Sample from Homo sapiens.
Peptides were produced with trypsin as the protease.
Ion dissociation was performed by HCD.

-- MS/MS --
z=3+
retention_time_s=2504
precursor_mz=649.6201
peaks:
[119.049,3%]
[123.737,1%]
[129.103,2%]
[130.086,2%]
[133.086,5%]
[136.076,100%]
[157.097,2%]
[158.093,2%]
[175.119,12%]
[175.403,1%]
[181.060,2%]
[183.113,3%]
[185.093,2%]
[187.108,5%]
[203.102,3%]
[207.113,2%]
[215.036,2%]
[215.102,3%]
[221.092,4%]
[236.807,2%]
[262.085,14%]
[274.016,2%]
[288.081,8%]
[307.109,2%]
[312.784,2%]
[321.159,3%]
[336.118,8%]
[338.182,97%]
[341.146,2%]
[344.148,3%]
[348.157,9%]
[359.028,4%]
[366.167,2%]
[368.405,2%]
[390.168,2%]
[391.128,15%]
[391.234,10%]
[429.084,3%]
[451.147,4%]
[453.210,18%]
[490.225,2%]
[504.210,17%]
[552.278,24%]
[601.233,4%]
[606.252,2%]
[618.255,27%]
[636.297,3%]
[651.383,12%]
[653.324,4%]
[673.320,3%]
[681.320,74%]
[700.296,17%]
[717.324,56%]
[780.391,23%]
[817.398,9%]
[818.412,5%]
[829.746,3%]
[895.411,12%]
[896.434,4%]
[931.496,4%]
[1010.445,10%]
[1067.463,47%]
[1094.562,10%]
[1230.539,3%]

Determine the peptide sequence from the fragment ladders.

The 3+ precursor at m/z 649.6201 corresponds to a neutral mass of 1945.838 Da.

y ladder, starting at 19.018 for water plus a proton, read from the C-terminus:
y1 175.119: +156.101 = R
y2 338.182: +163.063 = Y
y3 453.210: +115.028 = D
y4 552.278: +99.068 = V
y5 681.320: +129.042 = E
y6 780.391: +99.071 = V
y7 895.411: +115.020 = D
y8 1010.445: +115.034 = D
y9 1067.463: +57.018 = G
y10 1230.539: +163.076 = Y
From the last y ion to the whole peptide (MH+): 716.31 = a gap, not read here

Start at 1.007 (a proton) and follow the b series from the N-terminus:
b2 262.085: +261.078 = maybe C(+57.02) + T, or M(+15.99) + N; order not shown
b3 391.128: +129.043 = E
b4 504.210: +113.082 = L/I
b5 618.255: +114.045 = N
b6 717.324: +99.069 = V

Putting the steps together: <gap 261.078>ELNVYGDDVEVDYR. This is not a full sequence. L is written for L/I.

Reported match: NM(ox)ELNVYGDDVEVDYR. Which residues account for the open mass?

261.078 Da is NM(ox), whose residues add up to 261.078.
Total: 1945.836 Da calculated, 1945.838 Da from the precursor.

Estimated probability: 99%
Peak assignments: [(175.119, "y1+"), (338.182, "y2+"), (453.210, "y3+"), (552.278, "y4+"), (681.320, "y5+"), (780.391, "y6+"), (895.411, "y7+"), (1010.445, "y8+"), (1067.463, "y9+"), (1230.539, "y10+"), (262.085, "b2+"), (391.128, "b3+"), (504.210, "b4+"), (618.255, "b5+"), (717.324, "b6+"), (158.093, "y1-NH3+"), (321.159, "y2-NH3+"), (601.233, "b5-NH3+"), (653.324, "b6-CH4SO+"), (700.296, "b6-NH3+"), (187.108, "internal DV-CO"), (215.102, "internal DV"), (221.092, "internal YG"), (288.081, "internal GDD"), (336.118, "internal YGD"), (344.148, "internal DVE"), (390.168, "internal M(ox)EL"), (451.147, "internal YGDD"), (136.076, "imm. Y")]